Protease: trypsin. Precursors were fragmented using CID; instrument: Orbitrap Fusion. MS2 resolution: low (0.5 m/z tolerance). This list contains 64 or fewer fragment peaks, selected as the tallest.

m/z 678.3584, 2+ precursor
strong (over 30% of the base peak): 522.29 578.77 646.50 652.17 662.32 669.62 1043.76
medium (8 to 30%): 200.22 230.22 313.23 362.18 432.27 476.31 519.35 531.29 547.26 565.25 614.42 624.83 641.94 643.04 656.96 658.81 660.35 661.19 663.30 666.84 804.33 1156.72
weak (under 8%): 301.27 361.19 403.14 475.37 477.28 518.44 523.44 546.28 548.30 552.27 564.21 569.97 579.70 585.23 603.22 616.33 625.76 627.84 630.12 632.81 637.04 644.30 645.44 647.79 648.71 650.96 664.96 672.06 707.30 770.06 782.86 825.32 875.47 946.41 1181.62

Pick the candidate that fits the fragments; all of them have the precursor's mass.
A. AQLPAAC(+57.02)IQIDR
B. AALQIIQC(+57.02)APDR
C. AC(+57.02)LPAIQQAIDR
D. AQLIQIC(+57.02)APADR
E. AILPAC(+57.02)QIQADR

Option A.

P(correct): 0.99
Assignments: 200.22 = b2, 313.23 = b3, 522.29 = y9++, 531.29 = y4, 552.27 = b6, 578.77 = y10++, 669.62 = prec-H2O++, 875.47 = y7, 1043.76 = y9, 1156.72 = y10, 1181.62 = b11